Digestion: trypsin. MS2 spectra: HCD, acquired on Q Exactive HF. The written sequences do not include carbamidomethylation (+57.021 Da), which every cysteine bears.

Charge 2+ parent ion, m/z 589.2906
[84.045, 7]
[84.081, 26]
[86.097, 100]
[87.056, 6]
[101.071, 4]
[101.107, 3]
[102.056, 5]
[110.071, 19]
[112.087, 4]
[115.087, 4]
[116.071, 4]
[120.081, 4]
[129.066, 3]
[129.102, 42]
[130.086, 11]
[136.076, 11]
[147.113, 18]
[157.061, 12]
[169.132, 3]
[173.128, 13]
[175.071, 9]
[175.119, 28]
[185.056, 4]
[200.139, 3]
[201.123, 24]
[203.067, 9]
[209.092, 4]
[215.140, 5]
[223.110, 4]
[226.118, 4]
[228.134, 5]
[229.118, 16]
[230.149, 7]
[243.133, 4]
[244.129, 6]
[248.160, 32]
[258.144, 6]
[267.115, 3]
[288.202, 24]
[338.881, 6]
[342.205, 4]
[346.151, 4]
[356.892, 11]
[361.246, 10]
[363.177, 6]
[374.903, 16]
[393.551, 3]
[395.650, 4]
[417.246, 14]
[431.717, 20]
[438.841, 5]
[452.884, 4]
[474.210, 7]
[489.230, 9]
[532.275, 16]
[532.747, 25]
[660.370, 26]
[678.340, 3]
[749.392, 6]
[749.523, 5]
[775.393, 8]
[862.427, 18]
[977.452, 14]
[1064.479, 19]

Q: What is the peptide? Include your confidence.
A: ISDSDKDELR
Reliability: firm, 99%
Competing matches: none in contention

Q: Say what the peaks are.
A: 84.045 is imm. E-H2O, 84.081 is imm. K-NH3, 86.097 is imm. L/I, 101.107 is imm. K, 102.056 is imm. E, 112.087 is imm. R-NH3, 173.128 is a2, 175.071 is internal-SD-CO, 175.119 is y1, 185.056 is internal-SD-H2O, 201.123 is b2, 203.067 is internal-SD, 215.140 is internal-EL-CO, 243.133 is internal-EL, 244.129 is internal-DK, 288.202 is y2, 417.246 is y3, 431.717 is y7(2+), 489.230 is y8(2+), 532.275 is y4, 532.747 is y9(2+), 660.370 is y5, 775.393 is y6, 862.427 is y7, 977.452 is y8, 1064.479 is y9

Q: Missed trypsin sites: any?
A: Total missed: 1 (after K6).

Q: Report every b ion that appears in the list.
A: b2.

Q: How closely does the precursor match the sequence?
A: Error +3.7 ppm vs. calculated m/z 589.2884.

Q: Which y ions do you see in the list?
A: y1, y2, y3, y4, y5, y6, y7, y8 and y9.